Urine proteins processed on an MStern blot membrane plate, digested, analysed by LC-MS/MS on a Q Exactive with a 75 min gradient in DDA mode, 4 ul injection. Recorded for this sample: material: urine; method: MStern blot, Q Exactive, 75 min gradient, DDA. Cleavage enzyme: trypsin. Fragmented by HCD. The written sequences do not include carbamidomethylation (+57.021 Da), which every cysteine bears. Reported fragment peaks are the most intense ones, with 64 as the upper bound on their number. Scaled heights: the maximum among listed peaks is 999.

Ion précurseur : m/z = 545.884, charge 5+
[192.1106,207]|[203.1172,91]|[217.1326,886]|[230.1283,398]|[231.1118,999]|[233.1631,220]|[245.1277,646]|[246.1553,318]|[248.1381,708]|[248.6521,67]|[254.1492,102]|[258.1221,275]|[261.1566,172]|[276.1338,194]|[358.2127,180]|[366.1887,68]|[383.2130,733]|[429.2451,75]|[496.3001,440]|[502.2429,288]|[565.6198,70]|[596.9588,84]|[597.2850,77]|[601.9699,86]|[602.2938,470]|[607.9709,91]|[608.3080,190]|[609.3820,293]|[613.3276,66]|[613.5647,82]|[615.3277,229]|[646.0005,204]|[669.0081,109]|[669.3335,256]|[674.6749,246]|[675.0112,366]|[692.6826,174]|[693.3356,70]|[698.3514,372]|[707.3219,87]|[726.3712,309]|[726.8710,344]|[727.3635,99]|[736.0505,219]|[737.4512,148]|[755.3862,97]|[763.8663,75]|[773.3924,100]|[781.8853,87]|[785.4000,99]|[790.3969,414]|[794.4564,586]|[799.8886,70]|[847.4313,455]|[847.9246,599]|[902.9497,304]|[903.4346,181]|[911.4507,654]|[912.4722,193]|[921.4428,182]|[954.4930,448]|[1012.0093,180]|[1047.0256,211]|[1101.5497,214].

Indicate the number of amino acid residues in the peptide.
Residue count: 24.

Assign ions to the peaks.
192.11 y3^2+ | 217.13 int(FP-28) | 233.16 int(FL-28) | 245.13 int(FP) | 246.16 y2 | 248.14 a2 | 248.65 y4^2+ | 258.12 b2-18 | 261.16 int(FL) | 276.13 b2 | 358.21 int(PFL) | 366.19 y3-17 | 383.21 y3 | 429.25 int(PFLA) | 496.30 y4 | 502.24 b4-18 | 607.97 y16^3+ | 608.31 y16^3+ isotope | 609.38 y5 | 615.33 b5-18 | 674.67 y18^3+ | 675.01 y18^3+ isotope | 698.35 y19^3+ | 726.37 y13^2+ | 726.87 y13^2+ isotope | 736.05 y20^3+ | 773.39 b7-18 | 781.89 y14-17^2+ | 790.40 y14^2+ | 794.46 y8 | 847.43 y15^2+ | 902.95 y16-17^2+ | 911.45 y16^2+ | 954.49 y9 | 1047.03 y19^2+ | 1101.55 y10

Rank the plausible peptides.
QFPFLASIQNQGRHFCGGALIHAR [99%]

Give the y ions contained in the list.
y2, y3, y4, y5, y8, y9, y10, y13, y14, y15, y16, y18, y19 and y20.

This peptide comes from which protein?
Azurocidin (AZU1, P20160), residues 37 to 60.

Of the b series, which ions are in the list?
b2.